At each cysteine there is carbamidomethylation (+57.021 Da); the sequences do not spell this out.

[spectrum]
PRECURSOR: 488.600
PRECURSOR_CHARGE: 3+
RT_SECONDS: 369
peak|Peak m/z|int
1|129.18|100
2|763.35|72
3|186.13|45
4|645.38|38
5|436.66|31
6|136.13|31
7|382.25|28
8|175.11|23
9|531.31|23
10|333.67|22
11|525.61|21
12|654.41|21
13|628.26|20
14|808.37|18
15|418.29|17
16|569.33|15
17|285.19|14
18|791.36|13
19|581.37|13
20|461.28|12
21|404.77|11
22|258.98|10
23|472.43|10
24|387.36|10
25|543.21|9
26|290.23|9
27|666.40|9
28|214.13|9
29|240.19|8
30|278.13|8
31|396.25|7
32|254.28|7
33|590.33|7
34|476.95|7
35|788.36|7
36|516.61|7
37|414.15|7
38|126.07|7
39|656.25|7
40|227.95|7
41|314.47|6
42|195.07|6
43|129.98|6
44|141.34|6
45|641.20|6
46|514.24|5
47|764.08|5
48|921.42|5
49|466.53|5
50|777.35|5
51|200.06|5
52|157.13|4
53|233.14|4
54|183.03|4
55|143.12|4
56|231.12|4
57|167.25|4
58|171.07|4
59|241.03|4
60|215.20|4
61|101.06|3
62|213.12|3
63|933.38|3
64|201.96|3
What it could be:
* GVKEEIYNLKDR | secure
Monoisotopic mass: 1462.7780 Da
Bonds covered: 10 of 11
Stretches of unproven order: G1-V2
Matched peaks: 129.18 a2; 136.13 imm Y; 143.12 b3(2+); 175.11 y1; 285.19 b3; 290.23 y2; 404.77 y6(2+); 414.15 b4; 418.29 y3; 436.66 y10(3+); 461.28 y7(2+); 514.24 y4-17; 525.61 y8(2+); 531.31 y4; 543.21 b5; 581.37 y9-18(2+); 590.33 y9(2+); 645.38 y5; 654.41 y10(2+); 791.36 y6-17; 808.37 y6; 921.42 y7; 933.38 b8

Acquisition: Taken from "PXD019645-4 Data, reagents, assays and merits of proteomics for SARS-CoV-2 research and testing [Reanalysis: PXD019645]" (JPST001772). Proteolysis: trypsin. The spectra were recorded on Orbitrap Fusion Lumos. Fragment tolerance: 0.5 m/z.